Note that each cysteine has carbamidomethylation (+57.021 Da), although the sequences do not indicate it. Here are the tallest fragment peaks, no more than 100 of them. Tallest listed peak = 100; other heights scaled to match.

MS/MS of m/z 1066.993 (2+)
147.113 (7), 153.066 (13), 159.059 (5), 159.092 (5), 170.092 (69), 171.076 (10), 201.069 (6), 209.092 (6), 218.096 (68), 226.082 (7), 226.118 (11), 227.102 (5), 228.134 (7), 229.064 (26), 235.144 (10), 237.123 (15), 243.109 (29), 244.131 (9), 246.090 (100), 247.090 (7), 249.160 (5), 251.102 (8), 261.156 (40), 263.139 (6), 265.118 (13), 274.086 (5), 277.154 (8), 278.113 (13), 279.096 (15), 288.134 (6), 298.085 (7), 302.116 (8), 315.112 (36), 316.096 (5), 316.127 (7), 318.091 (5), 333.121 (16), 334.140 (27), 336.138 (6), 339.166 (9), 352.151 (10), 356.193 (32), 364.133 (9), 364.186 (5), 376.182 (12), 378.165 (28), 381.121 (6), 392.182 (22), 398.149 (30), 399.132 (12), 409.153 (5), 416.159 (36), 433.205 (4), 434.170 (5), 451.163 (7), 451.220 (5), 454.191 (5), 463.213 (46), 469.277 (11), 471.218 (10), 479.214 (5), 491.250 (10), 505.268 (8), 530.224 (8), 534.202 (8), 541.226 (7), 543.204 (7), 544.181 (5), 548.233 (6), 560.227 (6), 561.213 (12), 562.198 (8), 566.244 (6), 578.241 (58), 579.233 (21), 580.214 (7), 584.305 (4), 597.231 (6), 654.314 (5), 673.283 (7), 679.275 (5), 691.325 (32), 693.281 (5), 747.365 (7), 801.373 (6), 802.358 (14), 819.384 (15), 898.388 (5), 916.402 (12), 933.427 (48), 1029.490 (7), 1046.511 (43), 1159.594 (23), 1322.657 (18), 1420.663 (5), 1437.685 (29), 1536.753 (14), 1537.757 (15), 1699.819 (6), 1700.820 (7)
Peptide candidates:
1. NMSTYVDYIINQIDSDNK (secure)
Formula: C91H141N23O34S; Bonds covered: 16 of 17; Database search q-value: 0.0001; Protein: Outer membrane porin F (ompF, P02931); Protein positions: 328-345; Species: Escherichia coli; Measured neutral mass: 2131.971 Da
Labelled peaks: y1 (147.11); a2 (218.10); internal-IN (228.13); b2-NH3 (229.06); internal-YV-CO (235.14); internal-TY-CO (237.12); internal-NQ (243.11); y2-NH3 (244.13); b2 (246.09); internal-YI-CO (249.16); internal-DY-CO (251.10); y2 (261.16); internal-YV (263.14); internal-TY (265.12); internal-YI (277.15); internal-DY (279.10); b3-H2O (315.11); b3-NH3 (316.10); internal-DSD (318.09); b3 (333.12); internal-STY-H2O (334.14); internal-STY (352.15); internal-INQ (356.19); internal-TYV (364.19); y3 (376.18); internal-YVD (378.17); internal-DYI (392.18); b4-H2O (416.16); b4 (434.17); internal-STYV (451.22); y4 (463.21); internal-IINQ (469.28); internal-NQID (471.22); internal-TYVD (479.21); internal-VDYI (491.25); internal-DYII (505.27); internal-YVDY (541.23); y5-H2O (560.23); y5-NH3 (561.21); y5 (578.24); b5 (597.23); b6-NH3 (679.28); y6 (691.33); y7-H2O (801.37); y7-NH3 (802.36); y7 (819.38); y8-NH3 (916.40); y8 (933.43); y9-NH3 (1029.49); y9 (1046.51); y10 (1159.59); y11 (1322.66); y12-NH3 (1420.66); y12 (1437.69); y13 (1536.75); y13 13C (1537.76); y14 (1699.82); y14 13C (1700.82)

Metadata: Sample from Escherichia coli. Digestion of the proteins employed trypsin. MS/MS on Q Exactive, fragmentation by HCD.